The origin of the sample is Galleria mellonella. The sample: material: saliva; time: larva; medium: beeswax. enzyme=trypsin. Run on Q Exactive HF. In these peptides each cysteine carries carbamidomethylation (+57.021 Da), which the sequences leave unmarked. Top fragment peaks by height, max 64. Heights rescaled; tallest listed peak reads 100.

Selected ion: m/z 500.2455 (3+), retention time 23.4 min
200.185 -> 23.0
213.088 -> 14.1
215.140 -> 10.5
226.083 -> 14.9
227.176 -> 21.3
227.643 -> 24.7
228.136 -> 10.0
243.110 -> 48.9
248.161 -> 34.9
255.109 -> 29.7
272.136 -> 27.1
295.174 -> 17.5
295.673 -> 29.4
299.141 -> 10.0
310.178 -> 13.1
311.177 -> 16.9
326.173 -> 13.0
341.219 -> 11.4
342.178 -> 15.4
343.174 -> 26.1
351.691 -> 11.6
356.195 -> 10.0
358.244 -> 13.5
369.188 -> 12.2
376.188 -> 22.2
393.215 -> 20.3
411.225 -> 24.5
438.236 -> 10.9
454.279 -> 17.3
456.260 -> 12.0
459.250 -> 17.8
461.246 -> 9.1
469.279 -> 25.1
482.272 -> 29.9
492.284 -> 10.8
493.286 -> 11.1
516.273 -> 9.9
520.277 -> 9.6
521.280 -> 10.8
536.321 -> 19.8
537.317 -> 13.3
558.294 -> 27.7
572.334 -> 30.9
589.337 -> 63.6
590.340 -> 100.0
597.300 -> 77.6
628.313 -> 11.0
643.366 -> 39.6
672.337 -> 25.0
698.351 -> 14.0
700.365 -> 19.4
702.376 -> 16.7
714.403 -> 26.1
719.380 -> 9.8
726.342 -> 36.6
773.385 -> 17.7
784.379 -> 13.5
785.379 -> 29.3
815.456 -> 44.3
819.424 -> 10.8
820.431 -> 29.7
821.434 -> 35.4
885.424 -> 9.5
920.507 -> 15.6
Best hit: DRPIDETNFYTK - high, 99%
Chemical formula: C66H99N17O23
Calculated monoisotopic mass: 1497.7100 Da
Matched intensity: 28%
Fragment annotation: 597.300 b5 | 726.342 b6 | 248.161 y2 | 482.272 b4 | 255.109 b2-NH3 | 558.294 y4 | 272.136 b2 | 672.337 y5 | 411.225 y3 | 393.215 y3-H2O | 773.385 y6 | 454.279 a4 | 698.351 a6 | 326.173 int. PID | 369.188 b3